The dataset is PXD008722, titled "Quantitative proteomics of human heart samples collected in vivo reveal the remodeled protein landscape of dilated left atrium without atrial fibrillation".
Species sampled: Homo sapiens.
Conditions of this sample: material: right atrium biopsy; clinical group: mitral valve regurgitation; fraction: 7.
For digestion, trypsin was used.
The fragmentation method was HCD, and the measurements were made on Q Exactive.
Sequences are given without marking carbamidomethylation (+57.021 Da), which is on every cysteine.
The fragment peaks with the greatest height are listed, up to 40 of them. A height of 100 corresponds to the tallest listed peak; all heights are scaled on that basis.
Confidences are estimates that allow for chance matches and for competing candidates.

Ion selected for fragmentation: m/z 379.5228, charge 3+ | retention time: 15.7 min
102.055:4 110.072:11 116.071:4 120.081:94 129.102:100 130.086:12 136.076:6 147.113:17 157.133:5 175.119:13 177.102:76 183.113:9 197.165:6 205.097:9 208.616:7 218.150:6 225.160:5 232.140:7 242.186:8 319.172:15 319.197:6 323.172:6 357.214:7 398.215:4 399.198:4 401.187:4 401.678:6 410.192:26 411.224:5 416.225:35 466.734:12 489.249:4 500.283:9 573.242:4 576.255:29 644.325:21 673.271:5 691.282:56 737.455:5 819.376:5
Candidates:
1. GFLKDCPSGR [99%]
Molecular formula: C48H77N15O15S | Error: +1.9 ppm | Bonds covered: 8 of 9 | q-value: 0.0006 | Taxon: Homo sapiens | Precursor neutral mass: 1135.547 Da | Order not shown by the fragments: G1-F2
Peak annotations: 175.119 y1; 232.140 y2; 319.172 y3; 416.225 y4; 208.616 y4^2; 576.255 y5; 691.282 y6; 819.376 y7; 410.192 y7^2; 466.734 y8^2; 205.097 b2; 398.215 y4-18; 399.198 y4-17; 673.271 y6-18; 401.678 y7-17^2; 401.187 b7-17^2; 177.102 a2; 242.186 internal-LK; 357.214 internal-LKD; 120.081 immonium F